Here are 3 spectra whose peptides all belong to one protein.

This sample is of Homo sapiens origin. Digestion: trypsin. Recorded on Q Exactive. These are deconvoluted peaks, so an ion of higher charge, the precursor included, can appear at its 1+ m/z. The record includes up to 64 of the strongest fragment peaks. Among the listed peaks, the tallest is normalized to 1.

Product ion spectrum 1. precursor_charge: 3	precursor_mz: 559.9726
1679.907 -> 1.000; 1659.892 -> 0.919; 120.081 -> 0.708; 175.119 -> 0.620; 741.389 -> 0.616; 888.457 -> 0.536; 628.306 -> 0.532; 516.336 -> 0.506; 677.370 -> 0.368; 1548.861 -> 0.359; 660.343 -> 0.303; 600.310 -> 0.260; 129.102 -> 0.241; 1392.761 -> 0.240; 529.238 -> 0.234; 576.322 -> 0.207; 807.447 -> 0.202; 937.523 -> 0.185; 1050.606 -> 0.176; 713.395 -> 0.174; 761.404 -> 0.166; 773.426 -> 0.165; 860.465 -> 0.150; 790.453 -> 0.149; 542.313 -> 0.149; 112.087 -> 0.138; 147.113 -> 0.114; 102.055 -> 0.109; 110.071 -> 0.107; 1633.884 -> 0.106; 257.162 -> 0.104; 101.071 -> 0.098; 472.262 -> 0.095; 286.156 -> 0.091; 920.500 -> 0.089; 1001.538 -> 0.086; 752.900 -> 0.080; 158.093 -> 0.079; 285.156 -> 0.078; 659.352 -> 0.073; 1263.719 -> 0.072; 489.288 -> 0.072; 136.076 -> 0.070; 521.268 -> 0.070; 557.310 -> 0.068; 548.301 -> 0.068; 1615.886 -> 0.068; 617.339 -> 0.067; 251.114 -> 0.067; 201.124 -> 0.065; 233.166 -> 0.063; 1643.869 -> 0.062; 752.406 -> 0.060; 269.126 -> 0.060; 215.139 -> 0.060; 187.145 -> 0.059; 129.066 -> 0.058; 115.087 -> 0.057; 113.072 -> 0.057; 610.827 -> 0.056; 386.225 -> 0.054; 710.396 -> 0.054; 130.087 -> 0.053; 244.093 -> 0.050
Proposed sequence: ERENVLFLTSGTRR (confidence 99%)
Peak identities:
m/z 102.055: a1
m/z 112.087: immonium R-17
m/z 120.081: immonium F
m/z 158.093: y1-17
m/z 175.119: y1
m/z 187.145: int(LT-28)
m/z 215.139: int(LT)
m/z 244.093: int(EN)
m/z 269.126: b2-17
m/z 472.262: y4-17
m/z 489.288: y4
m/z 529.238: b4
m/z 576.322: y5
m/z 600.310: a5
m/z 628.306: b5
m/z 659.352: y6-18
m/z 660.343: y6-17
m/z 677.370: y6
m/z 713.395: a6
m/z 741.389: b6
m/z 752.406: b13^2+
m/z 773.426: y7-17
m/z 790.453: y7
m/z 860.465: a7
m/z 888.457: b7
m/z 920.500: y8-17
m/z 937.523: y8
m/z 1001.538: b8
m/z 1050.606: y9
m/z 1263.719: y11
m/z 1392.761: y12
m/z 1548.861: y13

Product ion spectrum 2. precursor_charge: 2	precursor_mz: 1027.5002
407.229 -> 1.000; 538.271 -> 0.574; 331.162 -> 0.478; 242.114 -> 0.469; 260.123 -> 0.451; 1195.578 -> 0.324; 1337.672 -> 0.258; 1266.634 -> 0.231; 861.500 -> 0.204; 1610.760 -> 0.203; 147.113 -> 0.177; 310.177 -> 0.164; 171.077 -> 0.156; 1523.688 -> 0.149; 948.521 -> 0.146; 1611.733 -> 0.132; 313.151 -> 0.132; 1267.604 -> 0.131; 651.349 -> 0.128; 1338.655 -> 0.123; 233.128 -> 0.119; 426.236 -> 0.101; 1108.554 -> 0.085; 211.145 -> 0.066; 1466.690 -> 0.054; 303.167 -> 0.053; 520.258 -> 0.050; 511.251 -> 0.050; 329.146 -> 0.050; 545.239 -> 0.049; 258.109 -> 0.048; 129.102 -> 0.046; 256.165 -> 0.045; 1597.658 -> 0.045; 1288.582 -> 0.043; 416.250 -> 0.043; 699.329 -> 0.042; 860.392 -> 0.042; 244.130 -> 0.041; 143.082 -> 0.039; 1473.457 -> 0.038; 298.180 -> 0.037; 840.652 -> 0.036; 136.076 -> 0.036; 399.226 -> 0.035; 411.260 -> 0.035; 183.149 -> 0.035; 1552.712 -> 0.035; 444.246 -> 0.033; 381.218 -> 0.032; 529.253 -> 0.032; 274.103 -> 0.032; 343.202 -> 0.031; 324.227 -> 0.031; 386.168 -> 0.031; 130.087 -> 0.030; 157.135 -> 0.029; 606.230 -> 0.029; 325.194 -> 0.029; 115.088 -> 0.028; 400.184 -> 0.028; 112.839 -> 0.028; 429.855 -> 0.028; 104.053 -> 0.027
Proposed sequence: STAALSGEAASC(cam)SPIIMPYK (confidence 99%)
Peak identities:
m/z 104.053: immonium M
m/z 115.088: int(AA-28)
m/z 129.102: y1-18
m/z 130.087: y1-17
m/z 136.076: immonium Y
m/z 143.082: int(AA)
m/z 147.113: y1
m/z 171.077: b2-18
m/z 183.149: int(PI-28)
m/z 211.145: int(PI)
m/z 242.114: b3-18
m/z 244.130: int(TAA)
m/z 256.165: int(AAL)
m/z 258.109: int(GEA)
m/z 260.123: b3
m/z 274.103: int(SGE)
m/z 303.167: a4
m/z 310.177: y2
m/z 313.151: b4-18
m/z 324.227: int(PII)
m/z 329.146: int(GEAA)
m/z 331.162: b4
m/z 407.229: y3
m/z 411.260: int(SPII)
m/z 416.250: a5
m/z 426.236: b5-18
m/z 444.246: b5
m/z 520.258: y4-18
m/z 538.271: y4
m/z 651.349: y5
m/z 699.329: b8-18
m/z 861.500: y7
m/z 948.521: y8
m/z 1108.554: y9
m/z 1195.578: y10
m/z 1266.634: y11
m/z 1337.672: y12
m/z 1466.690: y13
m/z 1610.760: y15

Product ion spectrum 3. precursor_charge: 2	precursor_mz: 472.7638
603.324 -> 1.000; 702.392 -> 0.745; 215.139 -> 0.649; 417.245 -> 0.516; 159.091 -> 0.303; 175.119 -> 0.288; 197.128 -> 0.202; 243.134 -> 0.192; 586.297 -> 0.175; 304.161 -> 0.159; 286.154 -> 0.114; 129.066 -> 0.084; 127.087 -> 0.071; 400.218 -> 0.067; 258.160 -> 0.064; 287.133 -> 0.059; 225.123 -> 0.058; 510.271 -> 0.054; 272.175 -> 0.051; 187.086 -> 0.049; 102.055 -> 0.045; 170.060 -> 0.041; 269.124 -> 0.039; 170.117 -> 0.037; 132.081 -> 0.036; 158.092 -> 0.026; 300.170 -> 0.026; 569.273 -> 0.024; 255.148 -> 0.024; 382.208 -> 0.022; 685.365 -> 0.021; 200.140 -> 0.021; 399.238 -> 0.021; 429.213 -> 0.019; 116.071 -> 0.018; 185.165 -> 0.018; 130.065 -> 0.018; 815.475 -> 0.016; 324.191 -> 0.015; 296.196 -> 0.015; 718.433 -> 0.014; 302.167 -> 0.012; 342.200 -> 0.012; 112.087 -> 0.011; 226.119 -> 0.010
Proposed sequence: EIVWLER (confidence 99%)
Peak identities:
m/z 102.055: a1
m/z 112.087: immonium R-17
m/z 158.092: y1-17
m/z 159.091: immonium W
m/z 175.119: y1
m/z 215.139: a2
m/z 225.123: b2-18
m/z 243.134: b2
m/z 258.160: int(VW-28)
m/z 272.175: int(WL-28)
m/z 286.154: int(VW)
m/z 287.133: y2-17
m/z 300.170: int(WL)
m/z 302.167: y4^2+
m/z 304.161: y2
m/z 324.191: b3-18
m/z 342.200: b3
m/z 399.238: y3-18
m/z 400.218: y3-17
m/z 417.245: y3
m/z 429.213: int(WLE)
m/z 510.271: b4-18
m/z 586.297: y4-17
m/z 603.324: y4
m/z 685.365: y5-17
m/z 702.392: y5
m/z 815.475: y6

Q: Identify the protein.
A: Ensconsin (MAP7, Q14244).

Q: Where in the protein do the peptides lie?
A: EIVWLER (85-91), STAALSGEAASCSPIIMPYK (242-261), ERENVLFLTSGTRR (299-312).

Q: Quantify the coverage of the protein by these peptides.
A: 41/749 residues (5%).